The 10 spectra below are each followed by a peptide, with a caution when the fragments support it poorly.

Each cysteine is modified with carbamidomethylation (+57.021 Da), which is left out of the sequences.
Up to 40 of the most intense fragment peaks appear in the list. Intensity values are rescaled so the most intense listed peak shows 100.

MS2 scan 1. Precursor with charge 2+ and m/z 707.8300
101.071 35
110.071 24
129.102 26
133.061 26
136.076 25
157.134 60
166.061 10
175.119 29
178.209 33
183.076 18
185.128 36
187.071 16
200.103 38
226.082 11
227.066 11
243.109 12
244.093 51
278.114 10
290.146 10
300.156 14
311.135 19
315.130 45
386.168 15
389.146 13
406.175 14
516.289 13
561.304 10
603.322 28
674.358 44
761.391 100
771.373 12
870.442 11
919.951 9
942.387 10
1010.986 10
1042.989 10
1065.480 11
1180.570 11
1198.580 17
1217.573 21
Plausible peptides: no confident match

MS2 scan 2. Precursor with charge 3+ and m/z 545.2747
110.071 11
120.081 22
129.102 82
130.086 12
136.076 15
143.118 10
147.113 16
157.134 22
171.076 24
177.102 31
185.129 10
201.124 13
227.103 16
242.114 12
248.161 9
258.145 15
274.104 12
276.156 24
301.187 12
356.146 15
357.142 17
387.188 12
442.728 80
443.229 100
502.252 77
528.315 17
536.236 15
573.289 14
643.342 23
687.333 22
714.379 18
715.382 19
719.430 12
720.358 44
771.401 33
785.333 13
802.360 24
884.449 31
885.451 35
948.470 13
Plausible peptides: unassigned

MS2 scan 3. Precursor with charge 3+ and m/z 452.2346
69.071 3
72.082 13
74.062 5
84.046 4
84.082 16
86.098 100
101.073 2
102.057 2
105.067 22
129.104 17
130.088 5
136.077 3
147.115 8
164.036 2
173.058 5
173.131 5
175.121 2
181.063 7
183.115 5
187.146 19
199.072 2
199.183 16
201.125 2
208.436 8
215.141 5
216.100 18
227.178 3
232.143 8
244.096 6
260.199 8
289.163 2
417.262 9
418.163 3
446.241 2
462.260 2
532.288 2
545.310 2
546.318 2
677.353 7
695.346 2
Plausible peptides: no peptide assigned

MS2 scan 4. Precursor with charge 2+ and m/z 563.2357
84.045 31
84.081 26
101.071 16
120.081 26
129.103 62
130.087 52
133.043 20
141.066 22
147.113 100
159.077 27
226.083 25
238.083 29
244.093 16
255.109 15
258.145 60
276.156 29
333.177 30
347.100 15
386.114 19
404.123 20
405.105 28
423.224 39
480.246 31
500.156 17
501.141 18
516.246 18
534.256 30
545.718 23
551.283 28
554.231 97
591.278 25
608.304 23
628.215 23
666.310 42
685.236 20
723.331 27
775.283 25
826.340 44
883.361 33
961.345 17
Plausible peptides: no confident match

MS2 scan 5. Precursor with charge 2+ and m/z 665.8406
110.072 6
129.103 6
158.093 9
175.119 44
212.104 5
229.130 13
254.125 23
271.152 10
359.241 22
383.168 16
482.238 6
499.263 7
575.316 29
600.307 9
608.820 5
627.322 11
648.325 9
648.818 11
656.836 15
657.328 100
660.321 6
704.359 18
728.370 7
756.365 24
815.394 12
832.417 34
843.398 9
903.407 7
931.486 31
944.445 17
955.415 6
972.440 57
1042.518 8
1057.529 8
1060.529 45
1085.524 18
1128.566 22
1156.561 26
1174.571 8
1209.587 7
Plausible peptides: unidentified

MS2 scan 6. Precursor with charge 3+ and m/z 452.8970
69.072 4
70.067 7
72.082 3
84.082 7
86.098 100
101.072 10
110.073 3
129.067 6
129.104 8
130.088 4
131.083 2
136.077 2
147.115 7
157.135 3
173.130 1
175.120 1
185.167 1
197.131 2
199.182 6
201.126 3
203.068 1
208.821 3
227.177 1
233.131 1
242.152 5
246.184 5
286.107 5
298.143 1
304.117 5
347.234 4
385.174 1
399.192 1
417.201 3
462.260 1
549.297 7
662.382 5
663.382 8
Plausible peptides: not identified

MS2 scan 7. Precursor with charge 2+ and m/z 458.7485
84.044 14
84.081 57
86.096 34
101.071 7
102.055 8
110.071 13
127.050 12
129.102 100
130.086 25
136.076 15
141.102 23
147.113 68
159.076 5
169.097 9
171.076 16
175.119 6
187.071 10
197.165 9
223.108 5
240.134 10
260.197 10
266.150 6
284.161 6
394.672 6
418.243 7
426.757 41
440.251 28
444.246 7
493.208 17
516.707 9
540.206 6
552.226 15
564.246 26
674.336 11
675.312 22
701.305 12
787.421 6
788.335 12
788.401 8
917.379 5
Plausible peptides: {"KIATY(ph)LK": "secure"}
Fragment matches:
- y1, 147.113
- y2, 260.197
- y5, 675.312
- y6, 788.401
- y1-H2O, 129.102
- y1-NH3, 130.086
- imm K-NH3, 84.081
- imm L/I, 86.096
- imm Y, 136.076

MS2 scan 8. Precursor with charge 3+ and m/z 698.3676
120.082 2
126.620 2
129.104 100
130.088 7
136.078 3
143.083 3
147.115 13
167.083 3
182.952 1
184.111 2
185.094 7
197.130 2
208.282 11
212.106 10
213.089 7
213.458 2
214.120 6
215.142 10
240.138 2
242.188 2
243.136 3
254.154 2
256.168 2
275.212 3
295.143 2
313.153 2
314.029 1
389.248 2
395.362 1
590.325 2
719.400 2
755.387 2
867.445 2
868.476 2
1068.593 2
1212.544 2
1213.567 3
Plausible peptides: no reliable match

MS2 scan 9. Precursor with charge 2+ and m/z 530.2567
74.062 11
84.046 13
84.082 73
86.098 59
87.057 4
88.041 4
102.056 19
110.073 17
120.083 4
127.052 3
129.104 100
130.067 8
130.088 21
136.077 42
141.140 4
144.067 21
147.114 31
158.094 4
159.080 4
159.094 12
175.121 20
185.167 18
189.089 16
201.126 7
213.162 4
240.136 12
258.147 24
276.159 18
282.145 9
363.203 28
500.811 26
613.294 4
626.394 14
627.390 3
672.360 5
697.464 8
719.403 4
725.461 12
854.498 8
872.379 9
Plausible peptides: unassigned

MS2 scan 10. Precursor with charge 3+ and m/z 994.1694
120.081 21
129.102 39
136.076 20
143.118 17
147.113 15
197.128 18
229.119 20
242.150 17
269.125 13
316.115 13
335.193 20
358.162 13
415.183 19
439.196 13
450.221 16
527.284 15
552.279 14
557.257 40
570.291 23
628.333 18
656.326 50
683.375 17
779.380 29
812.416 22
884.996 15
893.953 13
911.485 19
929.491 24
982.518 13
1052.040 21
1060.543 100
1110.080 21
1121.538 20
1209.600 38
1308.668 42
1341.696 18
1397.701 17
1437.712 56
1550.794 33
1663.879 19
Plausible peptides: unidentified

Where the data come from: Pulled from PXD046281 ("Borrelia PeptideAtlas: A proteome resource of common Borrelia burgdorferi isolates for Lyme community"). Source organism: Borreliella burgdorferi.